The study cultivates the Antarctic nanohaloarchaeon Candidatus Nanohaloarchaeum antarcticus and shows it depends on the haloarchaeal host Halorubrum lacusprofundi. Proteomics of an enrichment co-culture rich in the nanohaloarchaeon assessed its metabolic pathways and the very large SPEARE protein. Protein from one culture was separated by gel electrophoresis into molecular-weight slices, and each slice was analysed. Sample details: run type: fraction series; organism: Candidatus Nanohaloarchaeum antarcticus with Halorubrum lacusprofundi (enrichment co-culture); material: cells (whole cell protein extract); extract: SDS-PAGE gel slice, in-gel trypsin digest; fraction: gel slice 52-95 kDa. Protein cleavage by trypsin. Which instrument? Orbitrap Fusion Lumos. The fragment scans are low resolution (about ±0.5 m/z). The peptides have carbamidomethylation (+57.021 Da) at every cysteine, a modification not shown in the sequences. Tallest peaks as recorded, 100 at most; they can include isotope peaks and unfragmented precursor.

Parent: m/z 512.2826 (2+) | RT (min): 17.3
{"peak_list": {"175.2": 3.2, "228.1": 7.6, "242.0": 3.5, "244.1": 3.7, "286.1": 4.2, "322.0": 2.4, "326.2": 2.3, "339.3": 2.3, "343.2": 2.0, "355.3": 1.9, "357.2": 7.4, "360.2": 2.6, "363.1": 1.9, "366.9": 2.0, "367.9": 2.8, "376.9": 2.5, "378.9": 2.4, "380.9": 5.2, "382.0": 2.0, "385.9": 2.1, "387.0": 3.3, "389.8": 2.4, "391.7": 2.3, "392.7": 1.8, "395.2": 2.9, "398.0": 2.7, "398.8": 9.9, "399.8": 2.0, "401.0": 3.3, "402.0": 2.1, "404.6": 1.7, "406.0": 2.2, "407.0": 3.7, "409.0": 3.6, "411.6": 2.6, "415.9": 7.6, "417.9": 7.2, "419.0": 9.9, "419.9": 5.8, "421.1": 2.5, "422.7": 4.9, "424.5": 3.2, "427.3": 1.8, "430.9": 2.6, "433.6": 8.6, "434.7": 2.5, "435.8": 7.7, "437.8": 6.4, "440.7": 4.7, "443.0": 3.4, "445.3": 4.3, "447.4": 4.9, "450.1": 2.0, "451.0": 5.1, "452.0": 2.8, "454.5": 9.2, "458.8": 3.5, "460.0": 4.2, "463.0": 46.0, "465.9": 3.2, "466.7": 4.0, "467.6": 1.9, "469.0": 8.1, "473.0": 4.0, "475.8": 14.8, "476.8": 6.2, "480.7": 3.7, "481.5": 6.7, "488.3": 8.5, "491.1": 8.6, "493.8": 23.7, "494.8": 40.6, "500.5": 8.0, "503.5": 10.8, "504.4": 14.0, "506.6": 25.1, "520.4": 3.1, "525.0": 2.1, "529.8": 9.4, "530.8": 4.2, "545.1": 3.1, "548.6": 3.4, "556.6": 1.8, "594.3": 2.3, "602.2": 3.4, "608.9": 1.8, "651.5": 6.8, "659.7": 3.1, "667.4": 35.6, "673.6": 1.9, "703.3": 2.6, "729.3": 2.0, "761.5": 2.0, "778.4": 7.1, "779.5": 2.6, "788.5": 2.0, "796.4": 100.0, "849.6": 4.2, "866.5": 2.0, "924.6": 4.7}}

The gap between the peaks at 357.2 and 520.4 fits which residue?
The observed gap, 163.2, agrees with the residue mass of tyrosine (Y), 163.1.

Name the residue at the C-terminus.
R = arginine.

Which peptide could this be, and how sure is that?
VKEYGSGKR, 99%

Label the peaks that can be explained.
y7 796.4, y8++ 463.0, y6 667.4, y5 504.4, precursor-H2O++ 503.5, y7++ 398.8, b2 228.1, b3 357.2, y7-H2O 778.4, y8 924.6, y1 175.2, b4 520.4, y3 360.2

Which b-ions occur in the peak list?
b2, b3 and b4.

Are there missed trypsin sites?
2 (after K2 and K8).

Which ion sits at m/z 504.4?
That's y5 at m/z 504.4, in other words the last 5 residues (GSGKR), charge 1+.